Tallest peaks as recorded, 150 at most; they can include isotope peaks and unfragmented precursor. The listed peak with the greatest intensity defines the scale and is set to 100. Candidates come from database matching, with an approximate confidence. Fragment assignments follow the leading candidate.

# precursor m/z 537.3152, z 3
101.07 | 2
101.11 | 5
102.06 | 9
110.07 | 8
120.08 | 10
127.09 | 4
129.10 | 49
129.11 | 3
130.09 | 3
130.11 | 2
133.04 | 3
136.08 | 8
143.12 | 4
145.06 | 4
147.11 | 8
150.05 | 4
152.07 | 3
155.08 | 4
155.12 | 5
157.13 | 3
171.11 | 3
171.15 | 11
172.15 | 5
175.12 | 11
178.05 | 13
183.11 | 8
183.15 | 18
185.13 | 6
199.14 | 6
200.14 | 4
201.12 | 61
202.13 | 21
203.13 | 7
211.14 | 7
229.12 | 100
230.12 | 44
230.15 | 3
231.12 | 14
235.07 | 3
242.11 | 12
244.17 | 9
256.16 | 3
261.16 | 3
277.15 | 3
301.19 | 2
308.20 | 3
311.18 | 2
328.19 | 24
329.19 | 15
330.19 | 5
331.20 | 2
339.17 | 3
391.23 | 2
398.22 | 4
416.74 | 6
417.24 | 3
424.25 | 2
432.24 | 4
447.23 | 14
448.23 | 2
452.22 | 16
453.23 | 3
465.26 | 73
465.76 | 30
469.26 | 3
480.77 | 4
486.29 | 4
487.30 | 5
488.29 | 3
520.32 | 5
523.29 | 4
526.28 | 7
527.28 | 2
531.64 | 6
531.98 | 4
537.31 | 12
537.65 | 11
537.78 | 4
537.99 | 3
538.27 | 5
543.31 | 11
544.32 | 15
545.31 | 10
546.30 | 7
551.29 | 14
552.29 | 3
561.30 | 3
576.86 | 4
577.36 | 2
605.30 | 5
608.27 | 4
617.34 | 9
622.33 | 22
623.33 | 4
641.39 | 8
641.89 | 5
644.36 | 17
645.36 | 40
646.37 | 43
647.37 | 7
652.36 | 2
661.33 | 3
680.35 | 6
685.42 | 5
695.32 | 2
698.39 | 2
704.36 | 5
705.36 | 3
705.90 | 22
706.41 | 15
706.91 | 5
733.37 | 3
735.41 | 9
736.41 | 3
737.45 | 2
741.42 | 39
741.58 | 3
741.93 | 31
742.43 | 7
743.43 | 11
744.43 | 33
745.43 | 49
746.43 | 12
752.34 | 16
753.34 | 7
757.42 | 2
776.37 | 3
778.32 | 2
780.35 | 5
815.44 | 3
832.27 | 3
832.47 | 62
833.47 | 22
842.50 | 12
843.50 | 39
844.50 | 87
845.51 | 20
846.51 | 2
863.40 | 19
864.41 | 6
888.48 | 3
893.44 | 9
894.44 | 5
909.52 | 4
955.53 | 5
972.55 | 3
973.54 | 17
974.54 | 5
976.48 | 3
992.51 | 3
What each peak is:
y1: 175.12
y9^2: 520.32
y10^2: 576.86
y11^2: 641.39
y12^2: 705.90
y13^2: 741.42
b2: 200.14
b9: 955.53
y6-NH3: 737.45
y8-NH3: 909.52
b2-NH3: 183.11
b5-H2O^2: 277.15
a1: 101.11
parent-NH3^3: 531.64
imm(E): 102.06
imm(R): 129.11
parent-NH3^3 13C: 531.98
y10^2 13C: 577.36
y11^2 13C: 641.89
y12^2 13C: 706.41
y12^2 13C2: 706.91
y13^2 13C: 741.93
y13^2 13C2: 742.43
Ranked matches:
1) KAEELLTAVRPNIR: 90%
PTMs: none
Formula: C70H124N22O21
Mass error: -4.6 ppm
Share of listed intensity explained: 12%
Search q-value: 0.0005
Apparently also in the isolation window: SGPPLAVGYGR/2 at m/z 537.29, with b2 145.06, b3 242.11, b4 339.17, y4 452.22, b6 523.29, y5 551.29, y6 622.33, y7 735.41, y8 832.47

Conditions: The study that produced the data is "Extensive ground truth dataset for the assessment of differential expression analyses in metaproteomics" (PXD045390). Protease for the digest: trypsin. Recorded with HCD fragmentation (instrument: Orbitrap Exploris 480).